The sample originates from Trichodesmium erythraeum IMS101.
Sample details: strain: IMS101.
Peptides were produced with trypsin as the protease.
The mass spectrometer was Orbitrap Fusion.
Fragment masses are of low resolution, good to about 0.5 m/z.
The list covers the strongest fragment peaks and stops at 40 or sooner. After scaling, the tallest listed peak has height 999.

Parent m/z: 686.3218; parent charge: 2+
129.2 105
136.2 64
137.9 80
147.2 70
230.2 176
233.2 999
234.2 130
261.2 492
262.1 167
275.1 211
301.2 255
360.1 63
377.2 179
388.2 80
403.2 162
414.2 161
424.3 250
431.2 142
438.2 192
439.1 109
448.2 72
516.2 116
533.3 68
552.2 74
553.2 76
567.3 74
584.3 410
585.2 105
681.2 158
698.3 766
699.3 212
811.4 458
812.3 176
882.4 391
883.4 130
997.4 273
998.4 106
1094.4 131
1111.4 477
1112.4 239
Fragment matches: a2+ 233.2 | y5+ 698.3 | y2+ or b2+ 261.2 | y9+ 1111.4 | y6+ 811.4 | y4+ 584.3 | y7+ 882.4 | y8+ 997.4 | y3+ 424.3 | y9+ isotope 1112.4 | y5+ isotope 699.3 | y6+ isotope 812.3 | y5-NH3+ 681.2 | b9-NH3+ or y9-NH3+ 1094.4 | y7+ isotope 883.4 | y8+ isotope 998.4 | y1-H2O+ 129.2 | y4+ isotope 585.2 | y4-NH3+ 567.3 | y1+ 147.2 | a5+ 533.3 | immonium Y 136.2
Candidates, best first:
1) LFNDAINC[Carbamidomethyl]YNK 99%
Mods: carbamidomethylation on C8 | Elemental formula: C60H90N16O19S | Bond coverage: 8 of 10 | Protein: TPR repeat (Tery_4723, Q10VN9) | Residues: 241-251 | Protein's organism: Trichodesmium erythraeum | Observed mass: 1370.629 Da